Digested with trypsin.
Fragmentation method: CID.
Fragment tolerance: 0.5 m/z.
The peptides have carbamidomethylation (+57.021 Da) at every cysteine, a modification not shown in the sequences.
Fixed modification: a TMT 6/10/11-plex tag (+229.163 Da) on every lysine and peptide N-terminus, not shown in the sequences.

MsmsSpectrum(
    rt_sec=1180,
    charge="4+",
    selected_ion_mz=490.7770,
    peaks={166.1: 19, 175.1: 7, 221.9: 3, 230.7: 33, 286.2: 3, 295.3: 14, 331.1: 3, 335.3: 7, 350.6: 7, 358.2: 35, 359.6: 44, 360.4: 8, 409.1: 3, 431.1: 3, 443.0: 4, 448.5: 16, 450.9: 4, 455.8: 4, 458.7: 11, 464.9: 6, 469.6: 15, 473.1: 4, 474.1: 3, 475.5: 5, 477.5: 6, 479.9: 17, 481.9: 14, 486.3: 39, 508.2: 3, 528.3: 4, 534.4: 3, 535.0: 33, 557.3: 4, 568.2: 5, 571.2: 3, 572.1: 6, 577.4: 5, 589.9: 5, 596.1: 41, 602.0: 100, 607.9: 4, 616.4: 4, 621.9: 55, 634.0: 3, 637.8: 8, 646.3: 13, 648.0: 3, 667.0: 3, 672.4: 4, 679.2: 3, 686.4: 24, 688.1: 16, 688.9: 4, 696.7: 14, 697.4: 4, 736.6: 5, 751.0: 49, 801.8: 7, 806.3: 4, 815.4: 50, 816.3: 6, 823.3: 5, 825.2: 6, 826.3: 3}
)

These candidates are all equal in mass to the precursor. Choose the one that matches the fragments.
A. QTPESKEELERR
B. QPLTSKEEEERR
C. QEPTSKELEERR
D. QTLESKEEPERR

QPLTSKEEEERR, option B. Match counts for b and y ions: 10 for A, 20 for B, 13 for C and 14 for D.

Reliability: 99%
Matched peaks: 166.1: y(2)^2 | 175.1: y(1) | 230.7: y(3)^2 | 295.3: y(4)^2 | 331.1: y(2) | 358.2: b(1) | 486.3: precursor-H2O^4 | 535.0: y(11)^3 | 568.2: b(3) | 596.1: b(11)^3 | 621.9: b(7)^2 | 646.3: y(8)^2 | 686.4: b(8)^2 | 688.1: y(9)-H2O^2 | 696.7: y(9)^2 | 751.0: b(9)^2 | 815.4: b(10)^2